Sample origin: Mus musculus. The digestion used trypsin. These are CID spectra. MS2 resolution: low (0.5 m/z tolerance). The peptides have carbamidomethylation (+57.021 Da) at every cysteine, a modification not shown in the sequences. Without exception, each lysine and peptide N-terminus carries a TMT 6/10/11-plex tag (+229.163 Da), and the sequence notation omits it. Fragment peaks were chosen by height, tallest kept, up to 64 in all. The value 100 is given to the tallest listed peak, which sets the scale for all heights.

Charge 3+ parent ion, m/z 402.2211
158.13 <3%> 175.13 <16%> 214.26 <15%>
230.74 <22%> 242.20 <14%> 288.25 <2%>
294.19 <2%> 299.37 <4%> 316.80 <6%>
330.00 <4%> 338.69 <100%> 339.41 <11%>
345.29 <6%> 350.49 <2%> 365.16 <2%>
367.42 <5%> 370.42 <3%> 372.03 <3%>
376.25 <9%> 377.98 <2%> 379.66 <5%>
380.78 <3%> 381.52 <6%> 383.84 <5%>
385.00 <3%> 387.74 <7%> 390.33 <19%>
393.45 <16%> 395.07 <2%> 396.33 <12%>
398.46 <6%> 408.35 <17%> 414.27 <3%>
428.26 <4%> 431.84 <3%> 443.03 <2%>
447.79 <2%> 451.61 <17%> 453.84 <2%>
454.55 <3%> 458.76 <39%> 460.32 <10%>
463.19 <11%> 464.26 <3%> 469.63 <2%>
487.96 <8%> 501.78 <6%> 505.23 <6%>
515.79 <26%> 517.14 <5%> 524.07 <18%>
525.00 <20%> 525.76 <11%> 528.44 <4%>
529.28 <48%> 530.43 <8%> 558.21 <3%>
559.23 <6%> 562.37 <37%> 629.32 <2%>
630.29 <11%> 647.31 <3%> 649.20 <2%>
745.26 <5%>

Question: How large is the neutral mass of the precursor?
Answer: Neutral mass: 1203.641 Da; formula: (m/z − 1.00728) × 3.

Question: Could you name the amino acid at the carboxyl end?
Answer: Arginine (R).

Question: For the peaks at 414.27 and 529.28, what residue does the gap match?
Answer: For a gap of 115.01, the match is aspartate (D), with residue mass 115.03.

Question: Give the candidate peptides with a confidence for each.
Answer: LADTDRER (99%)

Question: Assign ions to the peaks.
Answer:
ion	m/z
y1	175.13
y3(2+)	230.74
y5(2+)	338.69
b2	414.27
y7(2+)	431.84
b6(2+)	451.61
y3	460.32
b7(2+)	515.79
b3	529.28
b3 isotope	530.43
b4	630.29
b5	745.26